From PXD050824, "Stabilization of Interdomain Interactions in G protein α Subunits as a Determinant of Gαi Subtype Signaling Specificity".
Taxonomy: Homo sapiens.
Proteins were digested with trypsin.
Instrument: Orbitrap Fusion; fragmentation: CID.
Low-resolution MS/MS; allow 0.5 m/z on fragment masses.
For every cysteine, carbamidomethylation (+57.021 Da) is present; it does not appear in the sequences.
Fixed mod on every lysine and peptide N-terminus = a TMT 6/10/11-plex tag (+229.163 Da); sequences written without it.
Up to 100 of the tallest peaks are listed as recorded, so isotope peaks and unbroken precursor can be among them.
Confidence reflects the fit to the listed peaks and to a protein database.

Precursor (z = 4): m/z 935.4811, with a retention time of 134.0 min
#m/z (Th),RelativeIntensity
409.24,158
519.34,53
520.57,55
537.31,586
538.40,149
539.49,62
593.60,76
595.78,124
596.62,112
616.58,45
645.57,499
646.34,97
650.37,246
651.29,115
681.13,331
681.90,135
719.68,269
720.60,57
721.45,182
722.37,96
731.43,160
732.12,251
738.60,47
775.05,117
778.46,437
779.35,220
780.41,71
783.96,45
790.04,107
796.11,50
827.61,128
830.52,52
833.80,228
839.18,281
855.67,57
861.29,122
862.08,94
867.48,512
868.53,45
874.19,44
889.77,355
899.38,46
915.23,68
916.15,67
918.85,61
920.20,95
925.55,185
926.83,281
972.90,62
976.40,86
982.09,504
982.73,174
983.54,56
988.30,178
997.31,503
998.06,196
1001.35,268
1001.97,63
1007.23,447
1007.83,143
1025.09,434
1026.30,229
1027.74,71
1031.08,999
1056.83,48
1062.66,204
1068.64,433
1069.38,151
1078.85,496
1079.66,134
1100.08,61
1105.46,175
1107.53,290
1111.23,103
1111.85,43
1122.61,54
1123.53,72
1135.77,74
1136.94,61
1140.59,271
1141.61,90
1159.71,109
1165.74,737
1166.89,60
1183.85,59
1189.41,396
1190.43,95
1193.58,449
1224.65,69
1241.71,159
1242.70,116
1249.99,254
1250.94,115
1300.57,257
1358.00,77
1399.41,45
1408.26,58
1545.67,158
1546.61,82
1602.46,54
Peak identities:
409.24  y3+ +YAR
537.31  y4+ +Q
650.37  y5+ +I
721.45  y6+ +A
778.46  y7+ +G
925.55  y8+ +F
1140.59  y10+ +NT
1241.71  y11+ +T
874.19  y16++
595.78  b6++
645.57  b7++ +V
681.13  b8++ +A
731.43  b9++ +T
775.05  b10++ +S
839.18  b11++ +Q
889.77  b12++ +T
997.31  b14++ +SQ
1078.85  b15++ +Y
1107.53  b16++ +G
1135.77  b17++ +G
1193.58  b18++ +D
1249.99  b19++ +L
1300.57  b20++ +T
1545.67  b25++
519.34  y4-H2O+
1122.61  y10-H2O+
1123.53  y10-NH3+
1224.65  y11-NH3+
538.40  y4+ 13C
651.29  y5+ 13C
722.37  y6+ 13C
779.35  y7+ 13C
1141.61  y10+ 13C
1242.70  y11+ 13C
Best candidate: TKEEMIVATSQTSQYGGDLTNTFGAIQYAR
How sure: 99%
Modified residues: only the fixed ones
Calculated mass: 3737.8976 Da
Explained intensity: 42%
From protein: Integrin alpha-2 (ITGA2, P17301)
Location: 231-260
Species: Homo sapiens
Stretches of unproven order: T1-I6, S13-Q14, N21-T22, Y28-R30